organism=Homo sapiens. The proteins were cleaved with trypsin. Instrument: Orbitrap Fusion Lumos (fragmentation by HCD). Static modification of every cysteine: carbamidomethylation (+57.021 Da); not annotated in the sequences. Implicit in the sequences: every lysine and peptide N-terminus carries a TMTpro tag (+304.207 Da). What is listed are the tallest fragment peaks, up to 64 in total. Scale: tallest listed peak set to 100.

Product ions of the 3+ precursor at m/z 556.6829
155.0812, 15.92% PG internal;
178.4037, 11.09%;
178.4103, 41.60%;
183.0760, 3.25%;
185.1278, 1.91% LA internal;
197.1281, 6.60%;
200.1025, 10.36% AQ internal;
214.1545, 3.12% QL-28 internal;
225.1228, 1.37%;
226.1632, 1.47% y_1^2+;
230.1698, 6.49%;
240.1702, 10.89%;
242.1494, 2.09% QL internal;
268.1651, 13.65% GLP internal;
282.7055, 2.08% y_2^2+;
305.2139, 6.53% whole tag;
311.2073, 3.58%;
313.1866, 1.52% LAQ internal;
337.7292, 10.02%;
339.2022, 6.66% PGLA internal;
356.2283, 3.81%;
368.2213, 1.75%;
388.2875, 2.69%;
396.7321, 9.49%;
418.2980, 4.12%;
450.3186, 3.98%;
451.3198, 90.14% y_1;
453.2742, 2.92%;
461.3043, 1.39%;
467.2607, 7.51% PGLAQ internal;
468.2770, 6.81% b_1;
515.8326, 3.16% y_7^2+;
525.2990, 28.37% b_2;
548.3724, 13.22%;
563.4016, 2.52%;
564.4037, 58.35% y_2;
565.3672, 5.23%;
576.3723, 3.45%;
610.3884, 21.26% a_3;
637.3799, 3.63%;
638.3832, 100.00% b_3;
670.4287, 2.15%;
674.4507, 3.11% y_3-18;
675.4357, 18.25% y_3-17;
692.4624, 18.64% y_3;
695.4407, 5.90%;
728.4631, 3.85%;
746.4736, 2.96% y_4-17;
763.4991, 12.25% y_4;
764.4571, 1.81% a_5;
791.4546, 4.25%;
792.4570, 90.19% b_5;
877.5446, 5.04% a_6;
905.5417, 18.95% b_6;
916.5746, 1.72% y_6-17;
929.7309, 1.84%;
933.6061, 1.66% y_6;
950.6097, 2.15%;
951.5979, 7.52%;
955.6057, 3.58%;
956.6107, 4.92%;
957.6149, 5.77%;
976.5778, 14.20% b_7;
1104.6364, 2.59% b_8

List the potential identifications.
YGLPGLAQLK - 99%

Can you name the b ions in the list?
b1, b2, b3, b5, b6, b7 and b8.

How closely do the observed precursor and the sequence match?
The m/z calculates to 556.6829, so the error is +0.1 ppm.

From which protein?
Endonuclease G, mitochondrial (ENDOG, Q14249), residues 67 to 76.